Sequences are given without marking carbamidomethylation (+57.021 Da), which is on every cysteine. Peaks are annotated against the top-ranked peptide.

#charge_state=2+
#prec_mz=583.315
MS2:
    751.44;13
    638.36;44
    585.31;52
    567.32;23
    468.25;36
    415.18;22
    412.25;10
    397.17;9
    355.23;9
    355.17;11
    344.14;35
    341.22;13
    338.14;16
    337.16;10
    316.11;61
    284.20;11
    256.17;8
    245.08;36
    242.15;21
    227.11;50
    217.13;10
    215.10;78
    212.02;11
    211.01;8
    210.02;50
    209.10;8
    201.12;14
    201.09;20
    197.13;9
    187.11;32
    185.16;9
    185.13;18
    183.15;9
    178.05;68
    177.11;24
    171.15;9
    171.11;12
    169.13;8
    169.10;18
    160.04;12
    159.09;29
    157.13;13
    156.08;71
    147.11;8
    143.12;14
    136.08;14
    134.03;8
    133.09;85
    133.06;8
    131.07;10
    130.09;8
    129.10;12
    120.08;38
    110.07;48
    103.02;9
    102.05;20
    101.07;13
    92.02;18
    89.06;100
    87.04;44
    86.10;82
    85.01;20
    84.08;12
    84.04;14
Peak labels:
- y1, 156.08
- y2, 227.11
- y3, 355.17
- y4, 468.25
- y5, 567.32
- y6, 638.36
- y7, 751.44
- b2, 215.10
- b3, 344.14
- b4, 415.18
- y2-H2O, 209.10
- y3-H2O, 337.16
- y3-NH3, 338.14
- b4-H2O, 397.17
- a2, 187.11
- int AIA, 256.17
- int IAV, 284.20
- int DEA, 316.11
- int VLQ, 341.22
- int AIAV, 355.23
- int AVLQ, 412.25
- E-H2O immonium, 84.04
- L/I immonium, 86.10
- Q immonium, 101.07
- E immonium, 102.05
- H immonium, 110.07
ID: VDEAIAVLQAH
Estimated confidence: 0.99
PTMs: none; Elemental formula: C51H84N14O17; Theoretical neutral mass: 1164.6139 Da; Matched intensity: 46%; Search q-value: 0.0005; Protein: Polyadenylate-binding protein (Pabpc6, Q9D4E6); Protein's organism: Mus musculus; Measured neutral mass: 1164.615 Da; Order not fixed by the main ion series: V1-D2

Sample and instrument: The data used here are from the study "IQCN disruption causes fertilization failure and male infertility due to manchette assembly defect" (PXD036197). Sampled organism(s): Mus musculus. Experimental condition: strain: C57BL/6J; material: testis; time: 8 weeks of age; extract: calmodulin immunoprecipitation eluate. Digestion of the proteins employed trypsin. Instrument: Q Exactive HF. Processing: isotope clusters collapsed and converted to charge 1; other peaks left as measured.